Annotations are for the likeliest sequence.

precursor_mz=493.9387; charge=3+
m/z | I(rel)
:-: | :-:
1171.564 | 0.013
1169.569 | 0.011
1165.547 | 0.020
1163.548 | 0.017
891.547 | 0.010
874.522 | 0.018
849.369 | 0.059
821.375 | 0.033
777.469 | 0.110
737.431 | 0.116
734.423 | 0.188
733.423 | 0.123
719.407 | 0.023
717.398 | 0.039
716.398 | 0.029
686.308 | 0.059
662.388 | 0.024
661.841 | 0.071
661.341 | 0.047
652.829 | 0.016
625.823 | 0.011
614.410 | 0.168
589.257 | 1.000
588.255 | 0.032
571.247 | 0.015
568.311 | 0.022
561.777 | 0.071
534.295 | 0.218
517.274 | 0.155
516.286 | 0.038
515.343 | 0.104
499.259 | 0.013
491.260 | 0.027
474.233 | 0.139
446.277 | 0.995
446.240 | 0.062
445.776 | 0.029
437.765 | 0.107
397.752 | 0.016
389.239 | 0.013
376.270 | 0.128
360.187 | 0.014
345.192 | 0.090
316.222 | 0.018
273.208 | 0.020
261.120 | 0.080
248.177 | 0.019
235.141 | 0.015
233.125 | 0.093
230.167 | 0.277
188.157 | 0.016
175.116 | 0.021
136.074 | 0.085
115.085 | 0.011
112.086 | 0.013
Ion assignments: y1+ +K[TMT6plex] = 376.270 | y3++ +VR = 316.222 | y4++ +Y = 397.752 | y5+ +P = 891.547 | y5++ = 446.277 | y7++ +ED = 568.311 | b1+ +[TMT6plex]-D = 345.192 | b2+ +E = 474.233 | b3+ +D = 589.257 | b4+ +P = 686.308 | b5+ +Y = 849.369 | y2-NH3+ = 515.343 | y3-NH3+ = 614.410 | y4-NH3+ = 777.469 | y4-NH3++ = 389.239 | y5-NH3+ = 874.522 | y5-NH3++ = 437.765 | b3-H2O+ = 571.247 | a2+ = 446.240 | a5+ = 821.375 | int PY-CO = 233.125 | int PY = 261.120 | int PYV = 360.187 | int PYVR = 516.286 | immonium R-NH3 = 112.086 | immonium Y = 136.074 | intact tag = 230.167
Candidates, best first:
#1 [TMT6plex]-DEDPYVRK[TMT6plex] [99%]
Formula: C60[13C]8H108N14[15N]2O20
Monoisotopic mass: 1478.8135 Da
Explained intensity: 73%
Backbone bonds with an ion: 6 of 7
Order taken from the database: V6-R7

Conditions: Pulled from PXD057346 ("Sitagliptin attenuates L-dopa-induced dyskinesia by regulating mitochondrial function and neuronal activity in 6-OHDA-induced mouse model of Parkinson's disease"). The material is from Mus musculus. Recorded for this sample: run type: fraction series; material: striatum; mixed conditions: vehicle + L-dopa and sitagliptin + L-dopa; fraction: fraction 01. The digesting enzyme was trypsin. The peptide ions were fragmented by HCD; the mass spectrometer was Orbitrap Exploris 240.